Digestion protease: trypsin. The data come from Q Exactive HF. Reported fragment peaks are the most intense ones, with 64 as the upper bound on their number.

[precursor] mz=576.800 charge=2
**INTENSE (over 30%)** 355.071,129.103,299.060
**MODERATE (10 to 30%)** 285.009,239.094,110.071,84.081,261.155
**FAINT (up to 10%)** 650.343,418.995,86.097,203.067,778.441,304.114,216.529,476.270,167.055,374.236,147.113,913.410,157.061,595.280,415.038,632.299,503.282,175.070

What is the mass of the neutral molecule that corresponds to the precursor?
1151.585 Da; that is (m/z − 1.00728) times 2.

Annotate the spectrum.
84.081 -> immonium K-NH3; 86.097 -> immonium L/I; 129.103 -> y1-H2O; 147.113 -> y1; 175.070 -> a2; 203.067 -> b2; 261.155 -> y3; 304.114 -> b3; 374.236 -> y4; 503.282 -> y5; 632.299 -> b6-H2O; 650.343 -> y6; 778.441 -> y7

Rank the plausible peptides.
SDTAKFEIGGK [confident]

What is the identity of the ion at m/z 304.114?
The ion b3 accounts for m/z 304.114: the first 3 residues (SDT), charge 1+.

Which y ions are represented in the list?
y1, y3, y4, y5, y6 and y7.

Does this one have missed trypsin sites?
Yes: after K5 (1 in all).